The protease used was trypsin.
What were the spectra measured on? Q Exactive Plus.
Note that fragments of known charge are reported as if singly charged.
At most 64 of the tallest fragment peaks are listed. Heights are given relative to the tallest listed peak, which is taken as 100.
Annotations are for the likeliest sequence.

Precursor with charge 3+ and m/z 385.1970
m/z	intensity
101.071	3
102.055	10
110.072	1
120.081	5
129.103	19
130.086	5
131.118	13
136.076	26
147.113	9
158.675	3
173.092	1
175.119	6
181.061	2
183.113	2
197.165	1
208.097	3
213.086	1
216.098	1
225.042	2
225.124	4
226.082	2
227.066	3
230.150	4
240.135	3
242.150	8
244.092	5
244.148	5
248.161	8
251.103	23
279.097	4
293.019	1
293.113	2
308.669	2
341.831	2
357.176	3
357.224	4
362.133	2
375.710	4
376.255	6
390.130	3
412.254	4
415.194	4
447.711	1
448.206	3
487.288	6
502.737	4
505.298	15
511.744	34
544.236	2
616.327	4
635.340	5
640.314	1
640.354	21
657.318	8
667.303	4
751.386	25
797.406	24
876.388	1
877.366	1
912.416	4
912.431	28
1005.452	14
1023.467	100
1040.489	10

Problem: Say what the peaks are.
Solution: {"y1 +K": 147.113, "y2 +T": 248.161, "y3 +K": 376.255, "y4 +E": 505.298, "y6 +YE": 797.406, "y7 +D": 912.431, "y8 +Q": 1040.489, "b2 +LQ": 242.150, "b3 +D": 357.176, "y1-H2O": 129.103, "y1-NH3": 130.086, "y2-H2O": 230.150, "y4-H2O": 487.288, "y4-H2O 2+": 244.148, "y5-H2O": 616.327, "y5-H2O 2+": 308.669, "y7-H2O 2+": 447.711, "y7-NH3 2+": 448.206, "y8-NH3": 1023.467, "y8-H2O 2+": 511.744, "b2-NH3": 225.124, "int. QD-CO": 216.098, "int. QD": 244.092, "int. DY-CO": 251.103, "int. DY": 279.097, "int. YE": 293.113, "immonium Q": 101.071, "immonium E": 102.055, "immonium Y": 136.076}

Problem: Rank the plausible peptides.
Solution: LQDYEEKTK (secure)

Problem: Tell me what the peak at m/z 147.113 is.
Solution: mz=147.113; ion=y1; description=the last residue (K), charge 1+

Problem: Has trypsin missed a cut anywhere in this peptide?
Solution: missed=1; after K7.

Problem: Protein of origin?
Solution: Ezrin (EZR, P15311), residues 351 to 359.

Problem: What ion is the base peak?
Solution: Identity of m/z 1023.467: y8-NH3 - the last 8 residues (QDYEEKTK), charge 1+ after loss of ammonia.